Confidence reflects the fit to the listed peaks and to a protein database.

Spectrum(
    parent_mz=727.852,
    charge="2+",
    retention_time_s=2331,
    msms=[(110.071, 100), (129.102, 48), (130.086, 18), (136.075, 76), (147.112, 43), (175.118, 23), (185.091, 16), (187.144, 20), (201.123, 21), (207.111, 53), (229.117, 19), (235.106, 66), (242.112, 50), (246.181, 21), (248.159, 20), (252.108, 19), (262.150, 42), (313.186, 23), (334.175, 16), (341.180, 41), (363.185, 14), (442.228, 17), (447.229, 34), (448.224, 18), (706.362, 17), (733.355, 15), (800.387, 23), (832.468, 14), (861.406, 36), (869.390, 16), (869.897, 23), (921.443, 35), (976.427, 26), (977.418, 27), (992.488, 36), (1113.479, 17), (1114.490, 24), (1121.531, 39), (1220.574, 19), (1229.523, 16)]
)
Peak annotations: 147.112: y1 +K | 248.159: y2 +T | 363.185: y3 +D | 706.362: y6 +ETI | 921.443: y8 +SQ | 992.488: y9 +A | 1121.531: y10 +E | 235.106: b2 +AY | 334.175: b3 +V | 129.102: y1-H2O | 130.086: y1-NH3 | 207.111: a2 | 136.075: immonium Y
Top candidate: AYVEASQETIDTK
Est. probability: 0.99
Modified residues: none; Elemental formula: C62H99N15O25; Calculated monoisotopic mass: 1453.6937 Da; Matched intensity: 40%; Bond coverage: 8 of 12; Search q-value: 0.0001; Protein's organism: Vibrio cholerae; Precursor neutral mass: 1453.689 Da; Residues the ladder does not order: A1-Y2, S6-Q7, E8-I10

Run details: The sample was sourced from Vibrio cholerae O1 biovar El Tor str. N16961. Sample conditions: material: cell lysate immunoprecipitate; genotype: wild type with SPA-tagged vcdP over-expression plasmid; treatment: anti-FLAG pull-down; medium: LB; time: mid-log phase. Digestion was done with trypsin. The mass spectrometer used was Q Exactive Plus, with HCD as the fragmentation method.